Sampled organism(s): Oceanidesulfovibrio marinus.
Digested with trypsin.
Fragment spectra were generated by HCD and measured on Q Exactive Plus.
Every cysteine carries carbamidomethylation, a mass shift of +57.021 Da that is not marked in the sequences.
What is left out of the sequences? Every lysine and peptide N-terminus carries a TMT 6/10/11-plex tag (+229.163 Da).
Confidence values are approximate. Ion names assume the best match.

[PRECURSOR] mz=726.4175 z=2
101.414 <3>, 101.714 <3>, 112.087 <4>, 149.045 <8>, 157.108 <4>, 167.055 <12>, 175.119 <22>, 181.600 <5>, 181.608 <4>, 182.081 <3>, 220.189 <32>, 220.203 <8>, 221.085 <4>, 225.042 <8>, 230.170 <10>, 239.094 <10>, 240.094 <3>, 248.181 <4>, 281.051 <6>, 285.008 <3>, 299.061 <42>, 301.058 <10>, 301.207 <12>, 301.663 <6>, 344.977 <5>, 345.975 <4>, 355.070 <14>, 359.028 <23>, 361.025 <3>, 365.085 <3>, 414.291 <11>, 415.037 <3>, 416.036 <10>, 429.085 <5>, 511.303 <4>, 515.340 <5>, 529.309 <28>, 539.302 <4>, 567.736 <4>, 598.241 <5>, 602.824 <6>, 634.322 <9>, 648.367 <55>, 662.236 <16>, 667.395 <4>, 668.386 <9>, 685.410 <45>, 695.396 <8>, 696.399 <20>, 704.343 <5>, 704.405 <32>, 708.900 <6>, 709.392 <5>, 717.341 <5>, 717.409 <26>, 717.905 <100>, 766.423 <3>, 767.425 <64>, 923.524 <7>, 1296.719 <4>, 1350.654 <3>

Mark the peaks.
{"R-NH3 immonium": 112.087, "y1-H2O": 157.108, "y1": 175.119, "intact tag": 230.170, "b1": 301.207, "b2": 414.291, "y5-H2O": 511.303, "b3": 515.340, "y5": 529.309, "b8^2": 539.302, "y6-H2O": 667.395, "y6-NH3": 668.386, "y6": 685.410, "precursor-H2O^2": 717.409, "precursor-NH3^2": 717.905, "b5": 767.425, "b6": 923.524}

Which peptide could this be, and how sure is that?
AITHDRPGVTR
Est. probability: 99%
Could also be: none close

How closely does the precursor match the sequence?
Calculation gives m/z 726.4177, hence an error of -0.2 ppm.

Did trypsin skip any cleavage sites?
The peptide contains none.

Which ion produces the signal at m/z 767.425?
The peak at m/z 767.425 is b5: the first 5 residues (AITHD), charge 1+.

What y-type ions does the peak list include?
y1, y5 and y6.